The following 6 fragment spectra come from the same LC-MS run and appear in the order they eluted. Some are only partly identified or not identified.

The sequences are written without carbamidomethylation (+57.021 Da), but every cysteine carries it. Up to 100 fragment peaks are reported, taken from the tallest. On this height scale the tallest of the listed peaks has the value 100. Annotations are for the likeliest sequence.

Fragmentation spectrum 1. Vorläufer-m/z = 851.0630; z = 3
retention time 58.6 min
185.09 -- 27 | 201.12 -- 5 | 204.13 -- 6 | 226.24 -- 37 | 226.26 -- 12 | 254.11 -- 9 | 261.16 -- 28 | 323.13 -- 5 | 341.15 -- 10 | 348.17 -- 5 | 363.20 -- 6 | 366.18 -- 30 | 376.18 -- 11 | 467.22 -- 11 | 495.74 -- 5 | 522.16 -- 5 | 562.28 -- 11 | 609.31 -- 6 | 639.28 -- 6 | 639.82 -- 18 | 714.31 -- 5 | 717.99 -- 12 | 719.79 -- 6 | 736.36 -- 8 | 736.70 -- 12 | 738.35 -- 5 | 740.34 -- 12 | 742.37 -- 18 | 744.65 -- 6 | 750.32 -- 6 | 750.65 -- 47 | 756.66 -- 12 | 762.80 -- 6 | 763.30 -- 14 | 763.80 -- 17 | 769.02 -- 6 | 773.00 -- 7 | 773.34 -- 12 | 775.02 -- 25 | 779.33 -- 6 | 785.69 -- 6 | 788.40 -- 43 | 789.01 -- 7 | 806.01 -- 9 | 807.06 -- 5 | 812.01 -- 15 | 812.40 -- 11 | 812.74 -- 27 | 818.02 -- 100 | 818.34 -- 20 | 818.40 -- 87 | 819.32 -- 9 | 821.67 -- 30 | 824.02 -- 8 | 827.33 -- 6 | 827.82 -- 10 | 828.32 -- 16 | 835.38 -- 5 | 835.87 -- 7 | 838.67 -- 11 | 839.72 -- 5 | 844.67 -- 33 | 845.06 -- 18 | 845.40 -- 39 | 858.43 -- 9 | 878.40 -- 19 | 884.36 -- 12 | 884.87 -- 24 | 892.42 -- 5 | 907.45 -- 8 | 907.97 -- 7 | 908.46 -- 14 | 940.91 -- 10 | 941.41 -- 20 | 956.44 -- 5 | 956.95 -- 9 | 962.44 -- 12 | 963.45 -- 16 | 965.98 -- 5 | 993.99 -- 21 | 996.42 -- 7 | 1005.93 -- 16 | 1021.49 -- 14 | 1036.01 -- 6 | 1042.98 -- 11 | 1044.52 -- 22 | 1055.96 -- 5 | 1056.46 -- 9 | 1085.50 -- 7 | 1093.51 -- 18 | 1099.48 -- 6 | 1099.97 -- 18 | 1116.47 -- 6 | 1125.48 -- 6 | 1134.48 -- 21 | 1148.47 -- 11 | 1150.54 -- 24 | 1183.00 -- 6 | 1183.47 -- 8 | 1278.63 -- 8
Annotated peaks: 363.20 -> y3; 907.45 -> y8; 1021.49 -> y9; 1150.54 -> y10; 1278.63 -> y11; 639.82 -> y11^2; 788.40 -> y14^2; 956.95 -> y17^2; 1042.98 -> y19^2; 1093.51 -> y20^2; 775.02 -> y21^3; 366.18 -> b3; 467.22 -> b4; 639.28 -> b6; 738.35 -> b7; 858.43 -> y16-H3PO4^2; 907.97 -> y17-H3PO4^2; 993.99 -> y19-H3PO4^2; 1044.52 -> y20-H3PO4^2; 348.17 -> b3-H2O; 878.40 -> b9-H3PO4; 201.12 -> a2; 818.40 -> parent-H3PO4^3; 845.06 -> parent-H2O^3; 845.40 -> parent-H2O^3 M+1; 908.46 -> y17-H3PO4^2 M+1
Peptide: DLHTGDVAS[Phospho]PSLKENSSQLESTR
P(correct): 90%
Elemental formula: C101H168N31O44P | Precursor error: +2.8 ppm | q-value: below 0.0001

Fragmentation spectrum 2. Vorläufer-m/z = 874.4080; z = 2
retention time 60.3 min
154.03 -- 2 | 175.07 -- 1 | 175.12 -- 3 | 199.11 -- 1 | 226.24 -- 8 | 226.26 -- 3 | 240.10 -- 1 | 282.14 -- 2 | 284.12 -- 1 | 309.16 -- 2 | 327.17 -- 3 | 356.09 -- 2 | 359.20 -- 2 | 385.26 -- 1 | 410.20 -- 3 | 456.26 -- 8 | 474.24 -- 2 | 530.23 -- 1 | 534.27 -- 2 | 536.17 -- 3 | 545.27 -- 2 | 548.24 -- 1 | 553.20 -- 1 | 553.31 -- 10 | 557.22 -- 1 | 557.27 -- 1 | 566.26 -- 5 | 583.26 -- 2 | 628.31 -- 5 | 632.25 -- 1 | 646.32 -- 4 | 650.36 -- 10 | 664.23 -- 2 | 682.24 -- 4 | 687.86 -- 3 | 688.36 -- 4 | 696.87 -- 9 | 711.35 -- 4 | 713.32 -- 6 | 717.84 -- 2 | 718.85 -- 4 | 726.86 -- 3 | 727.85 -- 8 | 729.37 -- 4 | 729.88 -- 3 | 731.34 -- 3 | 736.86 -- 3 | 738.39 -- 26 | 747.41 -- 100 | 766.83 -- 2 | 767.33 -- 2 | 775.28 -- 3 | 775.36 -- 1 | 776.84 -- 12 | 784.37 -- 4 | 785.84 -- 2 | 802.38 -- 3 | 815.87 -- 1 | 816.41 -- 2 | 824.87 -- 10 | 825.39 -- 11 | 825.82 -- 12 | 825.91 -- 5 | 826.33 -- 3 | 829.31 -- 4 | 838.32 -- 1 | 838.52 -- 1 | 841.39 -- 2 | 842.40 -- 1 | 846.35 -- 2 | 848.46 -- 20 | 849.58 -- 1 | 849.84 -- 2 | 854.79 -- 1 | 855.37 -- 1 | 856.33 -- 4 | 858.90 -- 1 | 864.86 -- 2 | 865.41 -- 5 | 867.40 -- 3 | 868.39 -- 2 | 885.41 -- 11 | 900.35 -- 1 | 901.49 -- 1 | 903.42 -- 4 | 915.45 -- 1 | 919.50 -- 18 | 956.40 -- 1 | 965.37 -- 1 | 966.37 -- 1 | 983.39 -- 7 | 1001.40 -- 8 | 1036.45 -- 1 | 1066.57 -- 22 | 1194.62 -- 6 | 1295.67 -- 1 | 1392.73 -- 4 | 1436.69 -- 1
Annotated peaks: 175.12 -> y1; 359.20 -> y3; 456.26 -> y4; 553.31 -> y5; 650.36 -> y6; 747.41 -> y7; 848.46 -> y8; 919.50 -> y9; 1066.57 -> y10; 1194.62 -> y11; 1295.67 -> y12; 1392.73 -> y13; 696.87 -> y13^2; 175.07 -> b2; 356.09 -> b3; 682.24 -> b6; 829.31 -> b7; 900.35 -> b8; 1001.40 -> b9; 901.49 -> y9-H2O; 687.86 -> y13-H2O^2; 738.39 -> y14-H3PO4^2; 536.17 -> b5-H2O; 664.23 -> b6-H2O; 731.34 -> b7-H3PO4; 802.38 -> b8-H3PO4; 903.42 -> b9-H3PO4; 983.39 -> b9-H2O; 865.41 -> parent-H2O^2; 199.11 -> int(PT); 282.14 -> int(PPS); 309.16 -> int(PTQ-H2O); 327.17 -> int(PTQ); 474.24 -> int(PTQF); 545.27 -> int(PTQFA); 646.32 -> int(PTQFAT); 688.36 -> y13-H2O^2 M+1
Peptide: SST[Phospho]PTQFATPPPPPSR
P(correct): 98%
Elemental formula: C74H115N20O27P | Precursor error: +2.1 ppm | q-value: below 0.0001

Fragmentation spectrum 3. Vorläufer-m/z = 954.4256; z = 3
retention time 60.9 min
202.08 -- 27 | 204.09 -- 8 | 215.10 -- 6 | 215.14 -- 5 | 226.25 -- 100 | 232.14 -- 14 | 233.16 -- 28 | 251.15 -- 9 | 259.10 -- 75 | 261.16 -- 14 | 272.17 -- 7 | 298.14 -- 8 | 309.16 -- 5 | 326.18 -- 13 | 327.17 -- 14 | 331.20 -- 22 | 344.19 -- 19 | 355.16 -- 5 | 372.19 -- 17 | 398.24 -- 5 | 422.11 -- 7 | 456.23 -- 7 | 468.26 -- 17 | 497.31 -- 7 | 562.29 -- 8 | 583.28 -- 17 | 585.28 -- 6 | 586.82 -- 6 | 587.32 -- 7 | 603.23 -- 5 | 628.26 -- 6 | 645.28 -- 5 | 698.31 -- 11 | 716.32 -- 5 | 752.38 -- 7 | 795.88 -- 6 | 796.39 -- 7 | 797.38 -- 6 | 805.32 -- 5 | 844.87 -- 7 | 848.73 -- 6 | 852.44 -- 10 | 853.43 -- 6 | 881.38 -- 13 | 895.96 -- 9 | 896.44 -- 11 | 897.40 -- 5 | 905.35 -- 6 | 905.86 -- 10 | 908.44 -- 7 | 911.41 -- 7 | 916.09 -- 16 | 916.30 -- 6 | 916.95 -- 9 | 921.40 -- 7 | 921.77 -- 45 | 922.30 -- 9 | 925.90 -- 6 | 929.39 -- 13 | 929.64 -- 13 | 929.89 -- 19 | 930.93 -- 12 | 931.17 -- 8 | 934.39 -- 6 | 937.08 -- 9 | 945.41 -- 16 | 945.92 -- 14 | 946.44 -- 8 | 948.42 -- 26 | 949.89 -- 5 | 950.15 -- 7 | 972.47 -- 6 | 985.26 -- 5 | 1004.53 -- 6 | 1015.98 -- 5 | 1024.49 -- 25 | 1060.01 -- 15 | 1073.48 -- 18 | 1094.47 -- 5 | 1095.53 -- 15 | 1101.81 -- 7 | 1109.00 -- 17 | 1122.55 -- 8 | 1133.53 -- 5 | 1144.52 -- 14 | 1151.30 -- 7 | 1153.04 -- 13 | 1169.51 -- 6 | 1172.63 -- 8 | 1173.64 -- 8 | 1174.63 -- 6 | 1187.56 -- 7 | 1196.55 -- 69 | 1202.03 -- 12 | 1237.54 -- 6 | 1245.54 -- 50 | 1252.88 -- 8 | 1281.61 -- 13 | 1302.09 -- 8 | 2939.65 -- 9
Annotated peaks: 331.20 -> y3; 468.26 -> y4; 583.28 -> y5; 698.31 -> y6; 797.38 -> y7; 1122.55 -> y10; 844.87 -> y14^2; 1073.48 -> y18^2; 1109.00 -> y19^2; 1202.03 -> y21^2; 1245.54 -> y22^2; 1302.09 -> y23^2; 202.08 -> b2; 259.10 -> b3; 372.19 -> b4; 645.28 -> b7; 716.32 -> b8; 795.88 -> y14-H3PO4^2; 1024.49 -> y18-H3PO4^2; 1060.01 -> y19-H3PO4^2; 1095.53 -> y20-H3PO4^2; 1153.04 -> y21-H3PO4^2; 1196.55 -> y22-H3PO4^2; 1281.61 -> y24-H3PO4^2; 355.16 -> b4-NH3; 628.26 -> b7-NH3; 344.19 -> a4; 921.77 -> parent-H3PO4^3; 948.42 -> parent-H2O^3; 215.10 -> int(VD); 796.39 -> y14-H3PO4^2 M+1
Peptide: SNGISDAASEQIS[Phospho]DRQPDIVDDHPSK
P(correct): 99%
Elemental formula: C113H182N35O50P | Precursor error: +1.3 ppm | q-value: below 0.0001

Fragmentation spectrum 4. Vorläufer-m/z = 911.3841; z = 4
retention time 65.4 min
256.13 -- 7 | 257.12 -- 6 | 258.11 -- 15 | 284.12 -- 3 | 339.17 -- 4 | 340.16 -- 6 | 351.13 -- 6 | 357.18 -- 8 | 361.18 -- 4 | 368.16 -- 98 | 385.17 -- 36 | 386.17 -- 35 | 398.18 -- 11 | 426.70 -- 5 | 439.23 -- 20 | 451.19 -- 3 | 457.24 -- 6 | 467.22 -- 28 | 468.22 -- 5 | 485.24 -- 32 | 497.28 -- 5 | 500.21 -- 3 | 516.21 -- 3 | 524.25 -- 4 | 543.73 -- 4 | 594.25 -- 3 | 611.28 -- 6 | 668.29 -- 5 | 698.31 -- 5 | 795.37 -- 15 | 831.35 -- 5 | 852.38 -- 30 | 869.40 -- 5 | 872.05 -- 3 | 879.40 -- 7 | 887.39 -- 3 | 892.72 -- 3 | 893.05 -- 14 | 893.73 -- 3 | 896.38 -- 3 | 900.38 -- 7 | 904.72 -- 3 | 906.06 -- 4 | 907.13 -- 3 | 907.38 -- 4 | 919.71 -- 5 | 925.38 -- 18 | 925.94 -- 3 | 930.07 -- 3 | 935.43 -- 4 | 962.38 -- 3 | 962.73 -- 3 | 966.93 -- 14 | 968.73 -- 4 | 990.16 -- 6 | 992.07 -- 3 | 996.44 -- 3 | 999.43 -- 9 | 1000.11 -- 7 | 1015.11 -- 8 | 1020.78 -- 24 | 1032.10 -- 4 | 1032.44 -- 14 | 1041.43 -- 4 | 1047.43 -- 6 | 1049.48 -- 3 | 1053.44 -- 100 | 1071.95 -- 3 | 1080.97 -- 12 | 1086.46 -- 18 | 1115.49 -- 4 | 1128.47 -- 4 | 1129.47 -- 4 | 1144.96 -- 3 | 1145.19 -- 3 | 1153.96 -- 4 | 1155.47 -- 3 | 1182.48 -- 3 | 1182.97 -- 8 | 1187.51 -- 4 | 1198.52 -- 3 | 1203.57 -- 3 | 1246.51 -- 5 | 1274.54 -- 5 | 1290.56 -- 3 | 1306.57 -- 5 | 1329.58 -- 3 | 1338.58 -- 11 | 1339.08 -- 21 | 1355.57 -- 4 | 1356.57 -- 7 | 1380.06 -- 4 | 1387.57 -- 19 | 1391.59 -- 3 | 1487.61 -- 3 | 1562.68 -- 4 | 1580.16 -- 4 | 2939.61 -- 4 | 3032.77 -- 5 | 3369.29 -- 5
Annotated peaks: 361.18 -> y3; 524.25 -> y4; 611.28 -> y5; 698.31 -> y6; 795.37 -> y7; 398.18 -> y7^2; 852.38 -> y8; 426.70 -> y8^2; 500.21 -> y9^2; 1086.46 -> y10; 543.73 -> y10^2; 1187.51 -> y11; 594.25 -> y11^2; 1274.54 -> y12; 966.93 -> y18^2; 1080.97 -> y20^2; 1387.57 -> y25^2; 925.38 -> y25^3; 1487.61 -> y27^2; 992.07 -> y27^3; 1053.44 -> y29^3; 258.11 -> b2; 386.17 -> b3; 485.24 -> b4; 869.40 -> b8; 1041.43 -> b18^2; 1115.49 -> y21-H3PO4^2; 1155.47 -> y21-H2O^2; 1338.58 -> y25-H3PO4^2; 1355.57 -> y25-CH4SO^2; 368.16 -> b3-H2O; 467.22 -> b4-H2O; 457.24 -> a4; 907.13 -> parent-NH3^4; 256.13 -> int(PSA); 257.12 -> int(QQ); 284.12 -> int(EPG); 385.17 -> int(PSAE); 907.38 -> parent-NH3^4 M+1; 1339.08 -> y25-H3PO4^2 M+1
Peptide: EQQVPSAEPGEYS[Phospho]PMPHHSSLSTSM[Oxidation]GPSSYEGR
P(correct): 98%
Elemental formula: C149H225N42O59PS2 | Precursor error: -0.1 ppm

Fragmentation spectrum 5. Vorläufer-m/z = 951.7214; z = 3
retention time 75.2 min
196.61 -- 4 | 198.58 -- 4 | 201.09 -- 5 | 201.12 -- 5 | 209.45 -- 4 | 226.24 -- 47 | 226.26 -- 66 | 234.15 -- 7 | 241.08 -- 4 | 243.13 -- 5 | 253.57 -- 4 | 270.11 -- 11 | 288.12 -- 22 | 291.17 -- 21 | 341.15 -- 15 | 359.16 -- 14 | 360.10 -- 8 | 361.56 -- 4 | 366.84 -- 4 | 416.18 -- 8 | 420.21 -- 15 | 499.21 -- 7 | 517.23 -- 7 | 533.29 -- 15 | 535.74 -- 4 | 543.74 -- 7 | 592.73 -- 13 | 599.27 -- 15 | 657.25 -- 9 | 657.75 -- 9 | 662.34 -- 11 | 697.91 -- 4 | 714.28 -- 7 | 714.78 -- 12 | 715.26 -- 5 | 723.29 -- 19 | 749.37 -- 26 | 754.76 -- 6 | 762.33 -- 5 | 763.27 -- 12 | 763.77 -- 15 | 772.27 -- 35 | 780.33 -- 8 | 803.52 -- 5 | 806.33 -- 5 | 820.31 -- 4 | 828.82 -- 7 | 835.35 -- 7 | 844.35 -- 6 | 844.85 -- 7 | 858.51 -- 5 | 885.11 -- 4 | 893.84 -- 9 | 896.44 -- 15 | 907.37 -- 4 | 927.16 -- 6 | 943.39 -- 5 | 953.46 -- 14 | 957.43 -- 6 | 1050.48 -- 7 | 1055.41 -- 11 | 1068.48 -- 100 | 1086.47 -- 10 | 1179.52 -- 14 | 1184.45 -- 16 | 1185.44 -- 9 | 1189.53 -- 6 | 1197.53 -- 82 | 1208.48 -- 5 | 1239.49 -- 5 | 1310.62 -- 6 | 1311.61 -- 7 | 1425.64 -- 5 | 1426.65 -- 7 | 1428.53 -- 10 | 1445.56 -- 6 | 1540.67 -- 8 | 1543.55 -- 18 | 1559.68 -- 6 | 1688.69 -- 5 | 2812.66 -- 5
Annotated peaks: 1197.53 -> y9; 599.27 -> y9^2; 1310.62 -> y10; 1425.64 -> y11; 1540.67 -> y12; 1239.49 -> y20^2; 657.25 -> b11^2; 1428.53 -> b12; 714.78 -> b12^2; 1543.55 -> b13; 772.27 -> b13^2; 828.82 -> b14^2; 1179.52 -> y9-H2O; 762.33 -> y12-NH3^2; 1445.56 -> b13-H3PO4; 723.29 -> b13-H3PO4^2; 763.27 -> b13-H2O^2; 763.77 -> b13-NH3^2; 820.31 -> b14-NH3^2; 657.75 -> b11^2 M+1; 1311.61 -> y10 M+1; 1426.65 -> y11 M+1
Peptide: KSCHVHNAPS[Phospho]DDDIMFS[Phospho]QDHKPK
P(correct): 40%
Alternative assignments: KS[Phospho]CHVHNAPSDDDIMFS[Phospho]QDHKPK (confidence 20%)
The doubt is over which residue is modified.

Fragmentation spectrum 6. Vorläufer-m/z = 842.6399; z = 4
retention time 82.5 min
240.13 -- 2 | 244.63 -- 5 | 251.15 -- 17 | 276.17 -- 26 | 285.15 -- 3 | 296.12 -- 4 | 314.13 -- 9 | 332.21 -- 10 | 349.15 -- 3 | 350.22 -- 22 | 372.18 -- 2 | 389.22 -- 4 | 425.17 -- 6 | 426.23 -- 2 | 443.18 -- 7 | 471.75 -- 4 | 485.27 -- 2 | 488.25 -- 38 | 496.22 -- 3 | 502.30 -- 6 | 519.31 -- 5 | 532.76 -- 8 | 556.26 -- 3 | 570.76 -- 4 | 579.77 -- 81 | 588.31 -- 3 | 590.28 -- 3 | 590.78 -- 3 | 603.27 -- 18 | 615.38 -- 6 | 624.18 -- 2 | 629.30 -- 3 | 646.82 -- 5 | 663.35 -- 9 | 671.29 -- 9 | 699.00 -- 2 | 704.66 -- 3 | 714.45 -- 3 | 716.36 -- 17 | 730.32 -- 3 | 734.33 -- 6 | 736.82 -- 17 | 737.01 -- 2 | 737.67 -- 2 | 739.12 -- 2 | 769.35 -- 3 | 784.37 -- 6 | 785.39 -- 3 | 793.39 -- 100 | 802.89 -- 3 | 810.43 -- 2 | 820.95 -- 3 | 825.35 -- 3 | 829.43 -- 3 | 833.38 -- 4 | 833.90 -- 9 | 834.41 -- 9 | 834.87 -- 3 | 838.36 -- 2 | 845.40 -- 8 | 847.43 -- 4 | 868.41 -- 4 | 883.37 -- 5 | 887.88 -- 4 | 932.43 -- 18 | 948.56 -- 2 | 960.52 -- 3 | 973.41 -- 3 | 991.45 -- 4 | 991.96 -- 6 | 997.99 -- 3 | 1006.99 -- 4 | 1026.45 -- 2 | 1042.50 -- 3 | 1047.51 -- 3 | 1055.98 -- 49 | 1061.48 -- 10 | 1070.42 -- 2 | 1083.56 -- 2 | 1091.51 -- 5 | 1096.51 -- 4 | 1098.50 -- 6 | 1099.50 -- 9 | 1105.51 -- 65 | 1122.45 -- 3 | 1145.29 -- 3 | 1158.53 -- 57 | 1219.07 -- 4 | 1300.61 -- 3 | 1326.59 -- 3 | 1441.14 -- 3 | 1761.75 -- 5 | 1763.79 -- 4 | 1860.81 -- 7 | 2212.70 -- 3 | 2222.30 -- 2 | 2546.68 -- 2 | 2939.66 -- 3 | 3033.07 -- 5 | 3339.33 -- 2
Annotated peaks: 276.17 -> y2; 488.25 -> y4; 244.63 -> y4^2; 603.27 -> y5; 716.36 -> y6; 845.40 -> y7; 932.43 -> y8; 1061.48 -> y9; 1158.53 -> y10; 579.77 -> y10^2; 629.30 -> y11^2; 251.15 -> b2; 350.22 -> b3; 663.35 -> b6; 847.43 -> b8; 960.52 -> b9; 588.31 -> b11^2; 833.90 -> b15^2; 991.45 -> b18^2; 1055.98 -> b19^2; 1105.51 -> b20^2; 1326.59 -> b24^2; 570.76 -> y10-H2O^2; 332.21 -> b3-H2O; 829.43 -> b8-H2O; 471.75 -> b9-H2O^2; 1006.99 -> b19-H3PO4^2; 1096.51 -> b20-H2O^2; 296.12 -> int(PSE-H2O); 314.13 -> int(PSE); 426.23 -> int(PSLQ); 443.18 -> int(PESE); 556.26 -> int(PESEL); 671.29 -> int(PESELD); 991.96 -> b18^2 M+1
Peptide: HLVPSEPSLQSS[Phospho]PAREEGEVPESELDPDTR
P(correct): 95%
Elemental formula: C138H220N39O57P | Precursor error: +1.5 ppm | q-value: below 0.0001

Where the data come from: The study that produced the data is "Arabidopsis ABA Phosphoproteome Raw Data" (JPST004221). Sample from Arabidopsis thaliana. Sample details: strain: Col-0; genotype: wild type; material: root; treatment: abscisic acid (ABA); dose: 50 µM; time: 0 min; extract: phosphopeptide enrichment (HAMMOC). The proteins had been digested by trypsin. The spectra come from Q Exactive, and fragmentation was by HCD.